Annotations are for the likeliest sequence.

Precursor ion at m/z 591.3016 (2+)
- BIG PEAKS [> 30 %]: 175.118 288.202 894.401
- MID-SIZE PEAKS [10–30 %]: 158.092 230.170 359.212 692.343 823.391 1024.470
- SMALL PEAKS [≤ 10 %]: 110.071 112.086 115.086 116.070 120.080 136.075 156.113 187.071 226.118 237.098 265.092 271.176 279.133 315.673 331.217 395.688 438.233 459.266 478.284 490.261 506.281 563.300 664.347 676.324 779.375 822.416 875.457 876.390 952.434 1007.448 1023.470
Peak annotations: immonium R-17 112.086, immonium F 120.080, y1-17 158.092, y1 175.118, int GE 187.071, intact tag 230.170, y2-17 271.176, y2 288.202, a1 331.217, b1 359.212, a2 478.284, y4 490.261, b2 506.281, b3 563.300, a4 664.347, y6 676.324, b4 692.343, b5 779.375, y7 823.391, b6-18 876.390, b6 894.401
Possible peptides:
1. [+229.1629]-EFGESDLR (99%)
PTMs: a TMT 6/10/11-plex tag on the N-terminus | Monoisotopic mass: 1180.5927 Da | Mass error: -3.4 ppm | Share of listed intensity explained: 78% | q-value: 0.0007 | Taxon: Homo sapiens | Measured neutral mass: 1180.589 Da | Cleavage: one end was not made by the enzyme | Residues the ladder does not order: none

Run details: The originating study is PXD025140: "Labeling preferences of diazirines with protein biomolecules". This one is from Homo sapiens. Probe-treated SK-N-SH cells UV-irradiated, lysed, biotin-tagged, streptavidin-enriched, on-bead trypsin digestion, TMT labelling, fractionation; nanoLC C18 (PepMap, 120 min gradient), Orbitrap Fusion HCD data-dependent MS/MS. Recorded for this sample: strain: SK-N-SH; material: cells; extract: streptavidin enrichment of probe-labelled proteins, tryptic peptides; fraction: fraction 1. Protein cleavage by trypsin. Fragmentation: HCD; instrument: Orbitrap Fusion.